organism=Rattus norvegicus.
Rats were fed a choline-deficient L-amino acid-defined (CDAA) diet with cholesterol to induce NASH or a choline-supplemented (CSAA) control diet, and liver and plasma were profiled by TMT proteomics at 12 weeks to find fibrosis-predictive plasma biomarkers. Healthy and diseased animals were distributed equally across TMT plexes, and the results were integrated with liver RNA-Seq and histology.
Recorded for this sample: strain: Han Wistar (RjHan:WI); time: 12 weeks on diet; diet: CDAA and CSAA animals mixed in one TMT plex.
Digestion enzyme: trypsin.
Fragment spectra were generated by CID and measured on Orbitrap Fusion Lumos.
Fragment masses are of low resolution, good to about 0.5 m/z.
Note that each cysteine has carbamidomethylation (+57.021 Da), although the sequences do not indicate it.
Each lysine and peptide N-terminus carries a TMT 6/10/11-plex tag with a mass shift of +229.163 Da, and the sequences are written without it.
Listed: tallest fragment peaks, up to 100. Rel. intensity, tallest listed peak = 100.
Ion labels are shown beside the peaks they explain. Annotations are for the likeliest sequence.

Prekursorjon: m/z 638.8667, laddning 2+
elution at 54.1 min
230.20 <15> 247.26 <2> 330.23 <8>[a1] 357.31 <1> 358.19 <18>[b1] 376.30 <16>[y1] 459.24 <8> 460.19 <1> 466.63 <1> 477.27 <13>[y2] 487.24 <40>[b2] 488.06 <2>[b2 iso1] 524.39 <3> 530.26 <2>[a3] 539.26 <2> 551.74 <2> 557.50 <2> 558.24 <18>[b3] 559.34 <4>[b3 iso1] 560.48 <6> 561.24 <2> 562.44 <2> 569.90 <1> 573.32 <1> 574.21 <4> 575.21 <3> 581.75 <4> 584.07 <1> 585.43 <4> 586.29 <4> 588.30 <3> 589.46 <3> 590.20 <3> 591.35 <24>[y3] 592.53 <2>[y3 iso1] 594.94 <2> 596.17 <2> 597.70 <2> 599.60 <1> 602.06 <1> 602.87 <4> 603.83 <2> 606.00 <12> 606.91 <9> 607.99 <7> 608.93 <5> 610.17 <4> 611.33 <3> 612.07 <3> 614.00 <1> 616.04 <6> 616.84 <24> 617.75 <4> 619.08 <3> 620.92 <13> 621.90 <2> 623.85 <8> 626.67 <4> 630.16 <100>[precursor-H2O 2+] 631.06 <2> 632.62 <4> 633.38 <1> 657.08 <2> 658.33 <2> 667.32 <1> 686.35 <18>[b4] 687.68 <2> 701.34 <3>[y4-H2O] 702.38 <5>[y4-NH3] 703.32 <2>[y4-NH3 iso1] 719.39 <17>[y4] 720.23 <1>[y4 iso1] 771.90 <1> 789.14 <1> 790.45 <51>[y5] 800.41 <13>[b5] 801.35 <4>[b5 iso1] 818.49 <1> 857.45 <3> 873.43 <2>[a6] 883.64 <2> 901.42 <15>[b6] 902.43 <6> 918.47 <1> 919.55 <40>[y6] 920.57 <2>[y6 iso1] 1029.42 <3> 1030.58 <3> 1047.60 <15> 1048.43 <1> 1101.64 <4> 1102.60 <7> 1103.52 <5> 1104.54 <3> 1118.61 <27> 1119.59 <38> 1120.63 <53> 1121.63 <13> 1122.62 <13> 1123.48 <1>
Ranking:
1) QEAQNTK (prob. 0.99)
Mods: only the fixed ones
Elemental formula: C48[13C]8H95N13[15N]2O18
Theoretical neutral mass: 1275.7189 Da
Mass error: -0.0 ppm
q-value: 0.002
Measured neutral mass: 1275.719 Da
Residues the ladder does not order: none